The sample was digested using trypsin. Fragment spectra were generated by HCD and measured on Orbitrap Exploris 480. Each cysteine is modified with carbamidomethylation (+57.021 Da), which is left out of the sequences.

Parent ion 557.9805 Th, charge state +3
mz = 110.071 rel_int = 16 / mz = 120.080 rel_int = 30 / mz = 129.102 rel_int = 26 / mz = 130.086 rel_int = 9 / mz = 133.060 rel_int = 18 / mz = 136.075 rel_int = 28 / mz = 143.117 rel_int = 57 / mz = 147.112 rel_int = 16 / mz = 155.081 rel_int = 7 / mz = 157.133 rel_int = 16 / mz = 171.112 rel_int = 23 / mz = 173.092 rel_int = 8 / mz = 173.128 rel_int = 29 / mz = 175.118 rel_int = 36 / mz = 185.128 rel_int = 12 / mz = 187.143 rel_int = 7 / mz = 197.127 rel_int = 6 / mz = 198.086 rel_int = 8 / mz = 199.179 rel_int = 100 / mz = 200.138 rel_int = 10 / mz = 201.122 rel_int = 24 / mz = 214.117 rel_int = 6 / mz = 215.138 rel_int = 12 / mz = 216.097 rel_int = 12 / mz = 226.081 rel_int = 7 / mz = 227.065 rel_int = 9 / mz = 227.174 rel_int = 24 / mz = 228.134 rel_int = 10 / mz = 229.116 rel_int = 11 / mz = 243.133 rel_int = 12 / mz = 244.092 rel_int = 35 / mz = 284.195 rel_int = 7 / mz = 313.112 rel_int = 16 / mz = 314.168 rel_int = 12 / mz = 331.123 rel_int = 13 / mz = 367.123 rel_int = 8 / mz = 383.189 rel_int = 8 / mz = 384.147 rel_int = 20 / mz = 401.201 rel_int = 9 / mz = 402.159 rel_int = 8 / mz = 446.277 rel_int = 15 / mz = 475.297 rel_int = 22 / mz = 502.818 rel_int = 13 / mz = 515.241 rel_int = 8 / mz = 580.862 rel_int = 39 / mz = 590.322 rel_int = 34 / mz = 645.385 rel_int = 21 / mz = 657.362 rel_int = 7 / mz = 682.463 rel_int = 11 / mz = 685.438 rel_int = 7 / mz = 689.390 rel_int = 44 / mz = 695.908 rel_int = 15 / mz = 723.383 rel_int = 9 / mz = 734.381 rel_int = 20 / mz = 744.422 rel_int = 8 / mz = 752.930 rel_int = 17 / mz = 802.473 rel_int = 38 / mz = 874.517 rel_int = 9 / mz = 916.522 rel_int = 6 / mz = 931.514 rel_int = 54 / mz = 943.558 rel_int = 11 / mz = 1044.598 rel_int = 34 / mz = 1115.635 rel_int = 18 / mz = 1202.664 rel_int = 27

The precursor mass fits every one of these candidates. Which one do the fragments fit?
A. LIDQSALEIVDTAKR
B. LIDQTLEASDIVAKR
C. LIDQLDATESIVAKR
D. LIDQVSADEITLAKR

Candidate A: LIDQSALEIVDTAKR.

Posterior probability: 0.99
Fragment ions: a2 (199.179), y8 (931.514), y6 (689.390), y7 (802.473), y1 (175.118), y9 (1044.598), y5 (590.322), y11 (1202.664), b2 (227.174), y4 (475.297), y10 (1115.635), internal-DQS-H2O (313.112), internal-DQS (331.123), internal-ALE (314.168), y13++ (723.383), internal-SALE (401.201), internal-DQSA (402.159)